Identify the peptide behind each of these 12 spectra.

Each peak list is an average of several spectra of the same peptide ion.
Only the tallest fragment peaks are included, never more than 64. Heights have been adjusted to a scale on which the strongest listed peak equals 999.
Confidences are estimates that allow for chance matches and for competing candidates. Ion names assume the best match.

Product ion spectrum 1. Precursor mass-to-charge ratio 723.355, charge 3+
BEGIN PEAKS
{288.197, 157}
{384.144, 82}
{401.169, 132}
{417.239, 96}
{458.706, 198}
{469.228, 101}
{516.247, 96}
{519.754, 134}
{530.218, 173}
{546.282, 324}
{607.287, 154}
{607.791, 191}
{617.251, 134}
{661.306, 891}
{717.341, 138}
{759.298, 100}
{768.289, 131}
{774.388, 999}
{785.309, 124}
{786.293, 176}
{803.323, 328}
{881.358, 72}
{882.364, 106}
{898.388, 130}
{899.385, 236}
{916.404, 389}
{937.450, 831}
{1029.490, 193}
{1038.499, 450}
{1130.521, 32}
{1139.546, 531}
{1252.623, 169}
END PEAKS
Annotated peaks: 288.197 [y2]; 384.144 [b4-17]; 401.169 [b4]; 417.239 [y3]; 469.228 [y7(2+)]; 519.754 [y8(2+)]; 530.218 [b5]; 546.282 [y4]; 617.251 [b6]; 661.306 [y5]; 717.341 [p-18(3+)]; 774.388 [y6]; 785.309 [b7-18]; 786.293 [b7-17]; 803.323 [b7]; 898.388 [b8-18]; 899.385 [b8-17]; 916.404 [b8]; 937.450 [y7]; 1029.490 [b9]; 1038.499 [y8]; 1130.521 [b10]; 1139.546 [y9]; 1252.623 [y10]
Putative peptide: TNNAESWLLTTYLDEELR - secure, 99%
Modified residues: none; Intensity explained: 87%; Order taken from the database: T1-A4, L17-R18

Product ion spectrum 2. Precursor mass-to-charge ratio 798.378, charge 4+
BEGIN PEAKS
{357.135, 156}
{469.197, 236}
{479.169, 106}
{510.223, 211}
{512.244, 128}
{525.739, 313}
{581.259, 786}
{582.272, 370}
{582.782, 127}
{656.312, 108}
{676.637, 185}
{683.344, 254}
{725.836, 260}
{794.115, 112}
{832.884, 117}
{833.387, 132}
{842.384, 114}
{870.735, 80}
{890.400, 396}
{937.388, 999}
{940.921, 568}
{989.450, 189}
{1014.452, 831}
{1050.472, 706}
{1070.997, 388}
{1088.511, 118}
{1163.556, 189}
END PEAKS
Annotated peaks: 357.135 [internal-PGSD]; 469.197 [b10(2+)]; 479.169 [internal-FTDD]; 510.223 [b5]; 525.739 [b11(2+)]; 581.259 [b6]; 582.272 [b6 13C]; 676.637 [y16(3+)]; 725.836 [y11(2+)]; 794.115 [p-17(4+)]; 832.884 [y13(2+)]; 833.387 [y13(2+) 13C]; 842.384 [y6]; 870.735 [y22(3+)]; 890.400 [y14(2+)]; 937.388 [b10]; 940.921 [y15(2+)]; 989.450 [y7]; 1014.452 [y16(2+)]; 1050.472 [b11]; 1070.997 [y17(2+)]; 1088.511 [y8]; 1163.556 [b12]
Putative peptide: SAHDVAPGSDIIFTDDVSFQVFC[Carbamidomethyl]EHLQR - probable, 90%
Modified residues: carbamidomethylation on C23; Intensity explained: 92%; Order taken from the database: S1-V5, P7-D10, D16-V17, S18-Q20, C23-R28

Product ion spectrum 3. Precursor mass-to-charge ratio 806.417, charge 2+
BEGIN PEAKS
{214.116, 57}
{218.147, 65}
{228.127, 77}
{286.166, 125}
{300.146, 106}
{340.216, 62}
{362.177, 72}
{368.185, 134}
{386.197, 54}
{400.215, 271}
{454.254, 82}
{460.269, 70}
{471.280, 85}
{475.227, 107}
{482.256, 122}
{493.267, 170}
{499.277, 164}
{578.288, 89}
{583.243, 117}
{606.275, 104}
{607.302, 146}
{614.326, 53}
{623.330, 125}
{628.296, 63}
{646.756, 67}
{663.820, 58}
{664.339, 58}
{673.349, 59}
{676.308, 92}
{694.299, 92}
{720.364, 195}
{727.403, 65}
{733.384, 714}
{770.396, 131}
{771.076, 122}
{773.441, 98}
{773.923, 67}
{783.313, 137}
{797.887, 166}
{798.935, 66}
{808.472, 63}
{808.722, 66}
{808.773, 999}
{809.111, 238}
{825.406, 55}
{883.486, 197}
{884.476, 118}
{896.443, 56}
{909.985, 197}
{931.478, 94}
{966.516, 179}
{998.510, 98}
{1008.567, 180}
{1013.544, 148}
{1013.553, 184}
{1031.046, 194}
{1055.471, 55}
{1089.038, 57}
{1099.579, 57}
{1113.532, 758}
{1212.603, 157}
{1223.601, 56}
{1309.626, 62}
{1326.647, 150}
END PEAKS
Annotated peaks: 218.147 [y2]; 286.166 [b3]; 400.215 [b4]; 460.269 [y4]; 471.280 [a5]; 482.256 [b5-17]; 499.277 [b5]; 623.330 [y5]; 663.820 [y11(2+)]; 720.364 [y12(2+)]; 770.396 [y6]; 797.887 [p-17(2+)]; 825.406 [b8-17]; 883.486 [y7]; 884.476 [y7 13C]; 998.510 [y8]; 1113.532 [y9]; 1212.603 [y10]; 1309.626 [y11-17]; 1326.647 [y11]
Putative peptide: TAINVN[Deamidated]DIFYEIAK - secure, 99%
Modified residues: deamidation on N6; Intensity explained: 35%; Order taken from the database: T1-A2, E11-I12, A13-K14

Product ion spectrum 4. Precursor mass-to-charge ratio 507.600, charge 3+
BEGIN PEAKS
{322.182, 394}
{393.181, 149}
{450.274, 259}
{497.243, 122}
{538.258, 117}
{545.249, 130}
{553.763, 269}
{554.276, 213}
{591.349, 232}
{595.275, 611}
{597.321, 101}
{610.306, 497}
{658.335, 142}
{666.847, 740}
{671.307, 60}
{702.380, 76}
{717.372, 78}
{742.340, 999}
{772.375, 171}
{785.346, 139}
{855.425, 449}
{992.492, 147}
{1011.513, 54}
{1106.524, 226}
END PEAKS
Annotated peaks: 322.182 [y2]; 538.258 [y4]; 545.249 [y9-17(2+)]; 553.763 [y9(2+)]; 595.275 [y5]; 610.306 [y10(2+)]; 658.335 [y11-17(2+)]; 666.847 [y11(2+)]; 717.372 [y12(2+)]; 742.340 [y6]; 855.425 [y7]; 992.492 [y8]; 1106.524 [y9]
Putative peptide: STLLNHLFGTN[Deamidated]FR - secure, 99%
Modified residues: deamidation on N11; Intensity explained: 75%; Order taken from the database: T10-N11, F12-R13

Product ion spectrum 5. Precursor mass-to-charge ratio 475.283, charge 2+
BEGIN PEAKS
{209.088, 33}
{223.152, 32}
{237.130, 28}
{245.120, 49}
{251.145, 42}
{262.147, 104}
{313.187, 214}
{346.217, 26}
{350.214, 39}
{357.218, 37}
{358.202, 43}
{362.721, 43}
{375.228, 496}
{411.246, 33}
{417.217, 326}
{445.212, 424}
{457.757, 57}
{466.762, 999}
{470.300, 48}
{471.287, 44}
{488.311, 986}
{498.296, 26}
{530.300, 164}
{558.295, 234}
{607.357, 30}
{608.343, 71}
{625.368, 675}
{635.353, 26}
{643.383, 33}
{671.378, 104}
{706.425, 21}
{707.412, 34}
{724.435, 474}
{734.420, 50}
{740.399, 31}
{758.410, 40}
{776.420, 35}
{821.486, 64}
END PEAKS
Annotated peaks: 209.088 [b2-17]; 223.152 [internal-HL-28]; 237.130 [internal-VH]; 245.120 [y2-17]; 251.145 [internal-HL]; 262.147 [y2]; 313.187 [y5(2+)]; 350.214 [internal-VHL]; 357.218 [y3-18]; 358.202 [y3-17]; 362.721 [y6(2+)]; 375.228 [y3]; 411.246 [y7(2+)]; 445.212 [b4-17]; 466.762 [p-17(2+)]; 470.300 [y4-18]; 471.287 [y4-17]; 488.311 [y4]; 558.295 [b5-17]; 607.357 [y5-18]; 608.343 [y5-17]; 625.368 [y5]; 671.378 [b6-17]; 706.425 [y6-18]; 707.412 [y6-17]; 724.435 [y6]; 758.410 [b7-17]; 821.486 [y7]
Putative peptide: QPVHLLSR - secure, 99%
Modified residues: none; Intensity explained: 88%; Order taken from the database: S7-R8

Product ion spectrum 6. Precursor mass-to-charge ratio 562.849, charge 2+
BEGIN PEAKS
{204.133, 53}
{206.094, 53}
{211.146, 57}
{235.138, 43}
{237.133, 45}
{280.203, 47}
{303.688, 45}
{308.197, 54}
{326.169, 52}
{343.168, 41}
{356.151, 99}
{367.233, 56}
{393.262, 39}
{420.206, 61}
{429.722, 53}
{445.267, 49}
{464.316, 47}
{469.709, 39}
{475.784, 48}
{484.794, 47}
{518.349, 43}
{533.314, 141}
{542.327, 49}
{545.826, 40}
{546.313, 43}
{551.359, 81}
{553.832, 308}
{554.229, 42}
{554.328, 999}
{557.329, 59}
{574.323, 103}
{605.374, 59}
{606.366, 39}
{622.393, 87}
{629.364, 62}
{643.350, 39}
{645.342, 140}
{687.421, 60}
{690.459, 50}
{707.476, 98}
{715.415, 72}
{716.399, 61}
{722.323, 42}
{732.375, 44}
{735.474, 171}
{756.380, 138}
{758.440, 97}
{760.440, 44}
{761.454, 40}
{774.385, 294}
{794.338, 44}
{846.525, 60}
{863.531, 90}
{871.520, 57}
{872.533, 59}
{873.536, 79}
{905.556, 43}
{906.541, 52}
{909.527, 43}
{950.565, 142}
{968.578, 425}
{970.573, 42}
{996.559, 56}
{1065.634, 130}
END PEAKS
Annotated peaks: 237.133 [b2-17]; 367.233 [b3]; 475.784 [b9(2+)]; 484.794 [y9(2+)]; 551.359 [b5]; 553.832 [p-18(2+)]; 554.328 [p-17(2+)]; 574.323 [y5]; 605.374 [b6-17]; 622.393 [b6]; 707.476 [a7]; 735.474 [b7]; 758.440 [y7]; 863.531 [b8]; 871.520 [y8]; 872.533 [y8 13C]; 950.565 [b9]; 968.578 [y9]
Putative peptide: RPLALALQSR - secure, 99%
Modified residues: none; Intensity explained: 50%; Order taken from the database: A4-L5

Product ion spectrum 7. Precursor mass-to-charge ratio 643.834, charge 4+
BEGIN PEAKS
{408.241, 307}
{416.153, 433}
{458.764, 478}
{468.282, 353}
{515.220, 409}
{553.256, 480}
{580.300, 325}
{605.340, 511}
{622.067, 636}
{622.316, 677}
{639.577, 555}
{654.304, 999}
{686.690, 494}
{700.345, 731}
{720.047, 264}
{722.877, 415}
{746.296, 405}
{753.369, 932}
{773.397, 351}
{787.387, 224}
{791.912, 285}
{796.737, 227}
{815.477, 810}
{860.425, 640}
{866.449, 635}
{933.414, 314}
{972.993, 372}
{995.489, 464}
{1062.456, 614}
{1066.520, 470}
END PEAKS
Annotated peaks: 408.241 [y7(2+)]; 416.153 [b4]; 458.764 [y8(2+)]; 468.282 [y4]; 515.220 [b5]; 580.300 [y10(2+)]; 605.340 [y5]; 622.067 [y21(4+)]; 622.316 [y21(4+) 13C]; 686.690 [y17(3+)]; 722.877 [y12(2+)]; 796.737 [y20(3+)]; 815.477 [y7]; 972.993 [y16(2+)]
Putative peptide: SPAC[Carbamidomethyl]VISYLHWVQDTPLHIAHK - probable, 90%
Modified residues: carbamidomethylation on C4; Intensity explained: 44%; Order taken from the database: A3-C4, S7-H10, W11-V12, Q13-D14, P16-L17, I19-K22

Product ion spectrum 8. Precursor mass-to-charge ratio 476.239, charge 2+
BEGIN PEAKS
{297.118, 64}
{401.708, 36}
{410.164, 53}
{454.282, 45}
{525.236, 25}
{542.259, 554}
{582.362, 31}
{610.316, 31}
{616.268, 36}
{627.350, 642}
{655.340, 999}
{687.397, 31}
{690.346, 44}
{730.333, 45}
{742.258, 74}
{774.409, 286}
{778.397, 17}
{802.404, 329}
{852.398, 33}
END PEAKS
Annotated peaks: 297.118 [y2]; 401.708 [b7(2+)]; 525.236 [b5-17]; 542.259 [b5]; 627.350 [a6]; 655.340 [b6]; 774.409 [a7]; 802.404 [b7]
Putative peptide: SSRPNLFM - probable, 90%
Modified residues: none; Intensity explained: 87%; Order taken from the database: S1-N5

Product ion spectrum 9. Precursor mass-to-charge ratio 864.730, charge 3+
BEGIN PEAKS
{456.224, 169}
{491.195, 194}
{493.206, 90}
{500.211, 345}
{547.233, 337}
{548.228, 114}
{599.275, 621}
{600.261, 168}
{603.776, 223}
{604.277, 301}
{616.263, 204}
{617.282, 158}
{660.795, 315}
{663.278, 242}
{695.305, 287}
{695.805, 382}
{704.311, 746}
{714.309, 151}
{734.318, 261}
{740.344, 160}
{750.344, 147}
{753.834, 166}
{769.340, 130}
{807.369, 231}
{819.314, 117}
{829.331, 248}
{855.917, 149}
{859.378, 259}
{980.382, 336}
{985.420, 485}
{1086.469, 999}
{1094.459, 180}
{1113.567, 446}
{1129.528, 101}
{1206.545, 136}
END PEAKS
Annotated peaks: 456.224 [y4]; 493.206 [y9(2+)]; 547.233 [b10(2+)]; 603.776 [b11(2+)]; 604.277 [b11(2+) 13C]; 660.795 [b12(2+)]; 663.278 [b6]; 695.305 [b13-18(2+)]; 695.805 [b13-17(2+)]; 704.311 [b13(2+)]; 714.309 [y6]; 734.318 [b7]; 750.344 [y14(2+)]; 753.834 [b14(2+)]; 829.331 [y7]; 980.382 [b9]; 985.420 [y9]; 1086.469 [y10]; 1206.545 [b11]
Putative peptide: SSHHDVAMDLINSVTGVDEEGHSR - secure, 99%
Modified residues: none; Intensity explained: 63%; Order taken from the database: S1-V6, M8-D9, G16-V17, G21-R24

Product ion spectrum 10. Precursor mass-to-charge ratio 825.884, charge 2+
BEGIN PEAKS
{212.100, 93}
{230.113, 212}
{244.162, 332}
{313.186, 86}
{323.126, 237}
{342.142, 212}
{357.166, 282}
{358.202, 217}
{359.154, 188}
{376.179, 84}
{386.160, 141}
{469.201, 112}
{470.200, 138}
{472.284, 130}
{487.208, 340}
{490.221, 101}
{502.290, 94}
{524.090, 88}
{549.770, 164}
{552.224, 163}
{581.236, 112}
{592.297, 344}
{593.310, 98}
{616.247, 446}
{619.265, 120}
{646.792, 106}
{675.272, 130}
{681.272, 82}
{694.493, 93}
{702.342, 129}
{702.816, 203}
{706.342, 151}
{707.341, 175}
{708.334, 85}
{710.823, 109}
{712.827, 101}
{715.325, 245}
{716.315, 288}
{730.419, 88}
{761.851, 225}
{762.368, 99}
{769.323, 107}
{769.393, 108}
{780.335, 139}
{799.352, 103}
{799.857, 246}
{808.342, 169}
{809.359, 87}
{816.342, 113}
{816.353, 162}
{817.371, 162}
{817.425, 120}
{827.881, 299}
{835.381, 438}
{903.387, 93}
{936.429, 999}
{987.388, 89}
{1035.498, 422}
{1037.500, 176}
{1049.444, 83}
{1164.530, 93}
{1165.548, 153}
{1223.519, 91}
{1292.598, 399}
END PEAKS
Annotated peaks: 212.100 [internal-NP]; 230.113 [internal-TQ]; 244.162 [y2]; 357.166 [internal-QEV]; 358.202 [y3]; 359.154 [b3]; 386.160 [internal-QQE]; 469.201 [b4-18]; 487.208 [b4]; 592.297 [y5]; 593.310 [y5 13C]; 616.247 [b5]; 646.792 [y11(2+)]; 706.342 [y6]; 710.823 [y12(2+)]; 715.325 [b6]; 799.352 [b7-17]; 816.353 [b7]; 817.371 [p-17(2+)]; 835.381 [y7]; 936.429 [y8]; 1035.498 [y9]; 1164.530 [y10]; 1292.598 [y11]
Putative peptide: [Acetyl]-STQQEVTENYANPK - secure, 99%
Modified residues: acetylation on the N-terminus; Intensity explained: 53%; Order taken from the database: S1-T2, Y10-A11, P13-K14

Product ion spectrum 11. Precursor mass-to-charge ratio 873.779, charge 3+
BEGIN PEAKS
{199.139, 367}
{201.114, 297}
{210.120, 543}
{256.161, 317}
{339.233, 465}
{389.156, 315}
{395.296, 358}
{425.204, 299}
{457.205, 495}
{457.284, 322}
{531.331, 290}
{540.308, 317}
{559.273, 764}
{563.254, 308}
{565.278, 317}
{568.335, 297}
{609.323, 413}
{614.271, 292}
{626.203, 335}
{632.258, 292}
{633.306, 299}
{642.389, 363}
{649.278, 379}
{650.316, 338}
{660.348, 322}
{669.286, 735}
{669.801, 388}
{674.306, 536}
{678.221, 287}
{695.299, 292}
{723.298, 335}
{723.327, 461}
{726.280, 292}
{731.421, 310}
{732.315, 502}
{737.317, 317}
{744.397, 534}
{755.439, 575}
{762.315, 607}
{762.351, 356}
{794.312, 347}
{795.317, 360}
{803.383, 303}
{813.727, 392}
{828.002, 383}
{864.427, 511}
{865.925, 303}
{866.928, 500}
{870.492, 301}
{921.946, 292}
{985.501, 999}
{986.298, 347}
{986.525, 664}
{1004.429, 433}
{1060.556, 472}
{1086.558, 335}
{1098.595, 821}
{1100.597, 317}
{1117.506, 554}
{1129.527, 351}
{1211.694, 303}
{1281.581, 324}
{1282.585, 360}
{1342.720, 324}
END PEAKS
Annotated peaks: 339.233 [y3-18]; 568.335 [y5-17]; 642.389 [y6]; 674.306 [b6]; 755.439 [y7]; 870.492 [y8]; 985.501 [y9]; 1004.429 [b9]; 1098.595 [y10]; 1117.506 [b10]; 1211.694 [y11]
Putative peptide: TQDLESGC[Carbamidomethyl]LLYGALLDDIGIDLPK - probable, 90%
Modified residues: carbamidomethylation on C8; Intensity explained: 22%; Order taken from the database: T1-S6, G7-L9, Y11-A13, G19-K24

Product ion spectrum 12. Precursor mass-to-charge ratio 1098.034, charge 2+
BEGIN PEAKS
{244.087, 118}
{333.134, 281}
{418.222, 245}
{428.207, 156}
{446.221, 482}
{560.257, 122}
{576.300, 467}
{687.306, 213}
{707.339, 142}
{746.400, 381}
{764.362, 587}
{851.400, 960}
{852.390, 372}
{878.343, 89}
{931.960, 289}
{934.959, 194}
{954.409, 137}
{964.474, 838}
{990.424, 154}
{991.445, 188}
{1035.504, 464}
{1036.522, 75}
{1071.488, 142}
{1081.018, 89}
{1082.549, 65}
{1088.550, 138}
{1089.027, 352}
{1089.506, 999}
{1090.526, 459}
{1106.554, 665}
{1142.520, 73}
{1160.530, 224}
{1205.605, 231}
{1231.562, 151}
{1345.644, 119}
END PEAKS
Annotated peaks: 244.087 [b3-18]; 333.134 [b4]; 418.222 [a5]; 428.207 [b5-18]; 446.221 [b5]; 560.257 [b7]; 576.300 [y5]; 707.339 [y6]; 764.362 [y7]; 851.400 [y8]; 852.390 [y8 13C]; 931.960 [y19(2+)]; 964.474 [y9]; 990.424 [b11]; 991.445 [b11 13C]; 1035.504 [y10]; 1036.522 [y10 13C]; 1071.488 [b12-18]; 1088.550 [y11-18]; 1089.027 [p-18(2+)]; 1089.506 [b12]; 1090.526 [b12 13C]; 1106.554 [y11]; 1142.520 [b13-18]; 1160.530 [b13]; 1205.605 [y12]; 1231.562 [b14]
Putative peptide: SSSAIGGSDDLVAALSGMNLSSR - secure, 99%
Modified residues: none; Intensity explained: 88%; Order taken from the database: S1-A4, S8-L11, N19-R23

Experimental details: This sample is of Zea mays origin. Fragmentation method: CID.